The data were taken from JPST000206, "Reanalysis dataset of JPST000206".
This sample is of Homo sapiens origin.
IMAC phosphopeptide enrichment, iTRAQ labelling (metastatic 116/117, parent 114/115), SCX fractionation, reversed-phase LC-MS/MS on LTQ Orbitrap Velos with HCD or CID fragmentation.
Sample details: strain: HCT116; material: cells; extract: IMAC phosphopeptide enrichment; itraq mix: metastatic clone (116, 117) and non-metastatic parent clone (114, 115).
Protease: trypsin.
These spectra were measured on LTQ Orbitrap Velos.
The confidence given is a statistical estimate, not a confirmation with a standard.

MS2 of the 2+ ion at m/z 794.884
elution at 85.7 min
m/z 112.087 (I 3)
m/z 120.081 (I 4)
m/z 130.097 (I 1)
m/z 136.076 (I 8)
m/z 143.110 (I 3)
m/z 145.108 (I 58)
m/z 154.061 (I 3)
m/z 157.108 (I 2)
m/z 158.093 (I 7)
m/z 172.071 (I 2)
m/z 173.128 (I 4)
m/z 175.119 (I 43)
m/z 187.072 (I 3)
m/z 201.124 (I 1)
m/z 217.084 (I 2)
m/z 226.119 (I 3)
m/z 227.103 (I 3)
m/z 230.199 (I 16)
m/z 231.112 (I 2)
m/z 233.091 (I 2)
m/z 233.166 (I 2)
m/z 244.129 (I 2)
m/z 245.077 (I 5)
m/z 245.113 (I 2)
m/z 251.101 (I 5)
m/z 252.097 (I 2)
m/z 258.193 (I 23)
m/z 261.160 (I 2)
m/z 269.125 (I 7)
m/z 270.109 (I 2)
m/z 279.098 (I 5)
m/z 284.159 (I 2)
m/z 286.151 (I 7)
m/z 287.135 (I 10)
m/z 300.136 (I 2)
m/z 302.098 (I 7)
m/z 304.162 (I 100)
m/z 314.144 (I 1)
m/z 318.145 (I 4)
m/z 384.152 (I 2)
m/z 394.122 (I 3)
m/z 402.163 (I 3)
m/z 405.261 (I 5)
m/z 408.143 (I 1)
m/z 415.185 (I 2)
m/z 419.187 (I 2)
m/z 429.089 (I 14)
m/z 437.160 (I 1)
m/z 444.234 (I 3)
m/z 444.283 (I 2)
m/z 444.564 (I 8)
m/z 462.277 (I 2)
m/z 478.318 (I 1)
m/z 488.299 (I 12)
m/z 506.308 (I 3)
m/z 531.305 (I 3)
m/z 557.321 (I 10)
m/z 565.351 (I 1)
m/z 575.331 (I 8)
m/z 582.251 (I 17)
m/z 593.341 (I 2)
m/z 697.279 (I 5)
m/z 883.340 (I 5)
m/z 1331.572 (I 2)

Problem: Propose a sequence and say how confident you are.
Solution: (+144.10)-IFTSIGEDYDER
Match confidence: 99%
Lower-ranked matches: none close

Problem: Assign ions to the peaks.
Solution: 112.087: imm(R-NH3); 120.081: imm(F); 136.076: imm(Y); 145.108: cleaved tag; 157.108: y1-H2O; 158.093: y1-NH3; 173.128: internal SI-CO; 175.119: y1; 187.072: internal GE; 201.124: internal SI; 217.084: internal ED-CO; 230.199: a1; 245.077: internal ED; 251.101: internal DY-CO; 258.193: b1; 279.098: internal DY; 286.151: y2-H2O; 287.135: y2-NH3; 302.098: internal GED; 304.162: y2; 394.122: internal DYD; 402.163: y3-NH3; 405.261: b2; 408.143: internal EDY; 415.185: internal IGED; 419.187: y3; 478.318: a3; 488.299: b3-H2O; 506.308: b3; 565.351: a4; 575.331: b4-H2O; 582.251: y4; 593.341: b4; 697.279: y5; 883.340: y7; 1331.572: y11

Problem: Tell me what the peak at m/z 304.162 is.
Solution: m/z 304.162: y2, the last 2 residues (ER), charge 1+.